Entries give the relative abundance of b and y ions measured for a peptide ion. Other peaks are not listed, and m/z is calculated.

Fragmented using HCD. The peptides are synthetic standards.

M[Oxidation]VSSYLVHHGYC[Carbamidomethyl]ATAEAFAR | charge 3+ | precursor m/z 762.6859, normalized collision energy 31
[175.1190,90] = y1
[247.1111,290] = b2
[334.1431,100] = b3
[464.2616,100] = y4
[564.2687,20] = b10^2+
[593.3042,40] = y5
[664.3413,110] = y6
[677.3038,280] = y12^2+
[745.8333,340] = y13^2+
[765.3890,180] = y7
[795.3676,160] = y14^2+
[796.3909,30] = b7
[836.4261,130] = y8
[851.9095,140] = y15^2+
[933.4499,150] = b8
[976.9572,300] = y17^2+
[996.4567,180] = y9
[1020.4733,999] = y18^2+
[1070.0074,60] = y19^2+
[1070.5088,190] = b9
[1159.5200,110] = y10
[1216.5415,450] = y11
[1353.6005,270] = y12
[1490.6593,90] = y13

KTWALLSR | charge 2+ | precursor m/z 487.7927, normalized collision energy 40
[175.1190,361] = y1
[230.1499,72] = b2
[244.1368,12] = b4^2+
[262.1510,96] = y2
[375.2350,156] = y3
[487.2664,12] = b4
[488.3191,421] = y4
[559.3562,662] = y5
[745.4355,999] = y6
[846.4832,794] = y7

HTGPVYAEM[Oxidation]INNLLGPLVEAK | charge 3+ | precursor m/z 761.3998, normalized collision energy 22
[147.1128,10] = y1
[218.1499,70] = y2
[328.7025,10] = y6^2+
[347.1925,140] = y3
[428.2034,10] = b8^2+
[446.2609,30] = y4
[470.2973,10] = y9^2+
[492.2565,70] = b5
[501.7211,90] = b9^2+
[558.2631,70] = b10^2+
[584.3402,20] = y11^2+
[615.2846,50] = b11^2+
[655.3198,70] = b6
[656.3978,160] = y6
[672.3061,300] = b12^2+
[713.4192,719] = y7
[726.3569,50] = b7
[728.8481,999] = b13^2+
[785.3901,190] = b14^2+
[813.9009,70] = b15^2+
[826.5033,589] = y8
[855.3995,50] = b8
[918.9693,40] = b17^2+
[939.5873,80] = y9
[968.5035,50] = b18^2+
[1002.4349,100] = b9
[1033.0248,20] = b19^2+
[1053.6302,90] = y10
[1115.5190,70] = b10
[1167.6732,70] = y11
[1229.5619,30] = b11
[1343.6049,30] = b12
[1456.6890,20] = b13
[1569.7729,20] = b14

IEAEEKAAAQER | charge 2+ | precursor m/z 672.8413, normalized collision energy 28
[175.1190,100] = y1
[243.1339,260] = b2
[304.1616,30] = y2
[314.1711,120] = b3
[387.2169,30] = y7^2+
[432.2201,50] = y3
[443.2137,130] = b4
[451.7382,70] = y8^2+
[503.2572,150] = y4
[516.2595,80] = y9^2+
[551.7780,999] = y10^2+
[572.2562,90] = b5
[574.2944,250] = y5
[616.2993,330] = y11^2+
[645.3315,569] = y6
[700.3512,50] = b6
[771.3883,100] = b7
[773.4265,320] = y7
[842.4254,60] = b8
[902.4690,290] = y8
[913.4625,30] = b9
[1031.5116,120] = y9
[1102.5487,210] = y10
[1170.5637,30] = b11
[1231.5913,10] = y11

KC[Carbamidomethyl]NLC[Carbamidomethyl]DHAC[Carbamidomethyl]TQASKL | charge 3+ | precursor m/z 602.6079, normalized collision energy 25
[132.1019,104] = y1
[260.1969,224] = y2
[289.1329,60] = b2
[347.2289,119] = y3
[418.2660,45] = y4
[439.7237,30] = y8^2+
[464.6918,298] = b7^2+
[500.2104,209] = b8^2+
[508.2531,149] = y9^2+
[516.2599,30] = b4
[565.7666,30] = y10^2+
[580.2257,134] = b9^2+
[630.7496,75] = b10^2+
[645.7819,60] = y11^2+
[647.3723,60] = y6
[676.2905,15] = b5
[694.7789,194] = b11^2+
[702.3239,60] = y12^2+
[730.2974,522] = b12^2+
[759.3454,194] = y13^2+
[773.8134,999] = b13^2+
[791.3174,75] = b6
[807.4029,149] = y7
[837.8609,164] = b14^2+
[839.3607,760] = y14^2+
[878.4400,119] = y8
[928.3764,15] = b7

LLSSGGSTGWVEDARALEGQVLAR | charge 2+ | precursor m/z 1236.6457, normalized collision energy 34
[175.1190,910] = y1
[227.1754,222] = b2
[246.1561,133] = y2
[359.2401,111] = y3
[458.3085,111] = y4
[643.3886,800] = y6
[649.8624,289] = y12^2+
[772.4312,155] = y7
[885.5153,155] = y8
[935.9921,111] = y17^2+
[946.4629,89] = b10
[956.5524,355] = y9
[979.5081,89] = y18^2+
[1036.5297,89] = y20^2+
[1080.0457,67] = y21^2+
[1174.5739,111] = b12
[1183.6906,999] = y11
[1289.6008,200] = b13
[1298.7175,133] = y12
[1516.7390,89] = b15
[1769.9293,67] = y16
[1829.9028,89] = b18

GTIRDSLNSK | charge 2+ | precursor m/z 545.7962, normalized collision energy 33
[147.1128,410] = y1
[159.0764,50] = b2
[234.1448,699] = y2
[348.1878,180] = y3
[428.2616,90] = b4
[543.2885,220] = b5
[548.3038,100] = y5
[630.3206,200] = b6
[663.3308,60] = y6
[743.4046,689] = b7
[857.4476,999] = b8
[932.5160,40] = y8
[944.4796,380] = b9

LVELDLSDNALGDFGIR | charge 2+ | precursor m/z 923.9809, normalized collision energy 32
[175.1190,130] = y1
[213.1598,599] = b2
[288.2030,40] = y2
[342.2024,539] = b3
[345.2245,120] = y3
[455.2864,70] = b4
[492.2929,579] = y4
[570.3134,170] = b5
[607.3198,100] = y5
[639.3279,20] = y12^2+
[664.3413,420] = y6
[683.3974,30] = b6
[777.4254,330] = y7
[848.4625,210] = y8
[962.5054,390] = y9
[1070.5364,20] = b10
[1077.5323,360] = y10
[1164.5643,999] = y11
[1277.6484,410] = y12
[1392.6754,529] = y13
[1505.7594,240] = y14
[1634.8020,180] = y15

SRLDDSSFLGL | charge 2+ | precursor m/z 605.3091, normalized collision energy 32
[132.1019,250] = y1
[189.1234,500] = y2
[244.1404,10] = b2
[302.2074,100] = y3
[454.7090,20] = b8^2+
[472.2514,50] = b4
[587.2784,130] = b5
[674.3104,40] = b6
[761.3424,370] = b7
[908.4108,999] = b8
[1021.4949,380] = b9
[1078.5164,210] = b10

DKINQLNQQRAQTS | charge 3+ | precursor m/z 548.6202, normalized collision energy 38
[106.0499,777] = y1
[207.0975,777] = y2
[244.1292,766] = b2
[357.2133,344] = b3
[471.2562,377] = b4
[562.2944,389] = y5
[599.3148,999] = b5
[690.3529,444] = y6
[818.4115,477] = y7
[932.4544,599] = y8

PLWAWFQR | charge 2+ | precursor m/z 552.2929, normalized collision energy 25
[175.1190,30] = y1
[211.1441,430] = b2
[303.1775,30] = y2
[397.2234,140] = b3
[447.2245,60] = y6^2+
[450.2459,100] = y3
[468.2605,130] = b4
[503.7665,20] = y7^2+
[636.3253,270] = y4
[654.3398,30] = b5
[707.3624,380] = y5
[801.4083,10] = b6
[893.4417,999] = y6
[929.4669,20] = b7
[1006.5258,160] = y7

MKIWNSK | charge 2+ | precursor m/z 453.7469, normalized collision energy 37
[147.1128,290] = y1
[234.1448,639] = y2
[260.1427,290] = b2
[348.1878,999] = y3
[373.2268,190] = b3
[388.2267,110] = y6^2+
[534.2671,989] = y4
[647.3511,979] = y5
[775.4461,250] = y6